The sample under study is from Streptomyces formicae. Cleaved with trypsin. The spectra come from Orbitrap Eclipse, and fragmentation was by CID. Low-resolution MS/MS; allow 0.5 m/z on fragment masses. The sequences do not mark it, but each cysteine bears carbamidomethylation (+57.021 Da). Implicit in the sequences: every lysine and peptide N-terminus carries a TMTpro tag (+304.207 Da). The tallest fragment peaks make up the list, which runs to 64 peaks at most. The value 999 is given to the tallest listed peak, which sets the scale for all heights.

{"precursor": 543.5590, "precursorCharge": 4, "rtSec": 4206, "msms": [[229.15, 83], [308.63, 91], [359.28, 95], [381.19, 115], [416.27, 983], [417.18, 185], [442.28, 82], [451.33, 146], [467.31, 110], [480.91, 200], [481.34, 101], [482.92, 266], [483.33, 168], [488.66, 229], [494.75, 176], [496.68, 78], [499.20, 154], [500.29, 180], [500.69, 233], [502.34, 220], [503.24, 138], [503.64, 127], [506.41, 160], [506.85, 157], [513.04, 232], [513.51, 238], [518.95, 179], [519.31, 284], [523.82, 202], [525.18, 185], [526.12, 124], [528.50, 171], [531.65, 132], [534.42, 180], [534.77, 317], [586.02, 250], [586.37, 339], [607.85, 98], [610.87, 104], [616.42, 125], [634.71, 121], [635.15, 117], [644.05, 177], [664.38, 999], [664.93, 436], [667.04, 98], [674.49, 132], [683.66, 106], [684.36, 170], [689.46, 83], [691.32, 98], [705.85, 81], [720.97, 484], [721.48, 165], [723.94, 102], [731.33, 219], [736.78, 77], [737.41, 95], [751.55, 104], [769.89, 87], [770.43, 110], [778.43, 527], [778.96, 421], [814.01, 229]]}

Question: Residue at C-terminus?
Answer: Arginine (R)

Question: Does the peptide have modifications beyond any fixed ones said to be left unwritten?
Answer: None.

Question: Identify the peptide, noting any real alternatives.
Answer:
* VGTAGAERPALLDAEGALR - 0.99

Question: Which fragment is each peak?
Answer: 664.38 (b11++) | 416.27 (y4) | 778.43 (b13++) | 720.97 (b12++) | 814.01 (b14++) | 731.33 (y7) | 417.18 (y4 13C) | 534.42 (a3) | 616.42 (y6) | 607.85 (b10++) | 359.28 (y3) | 705.85 (y13++)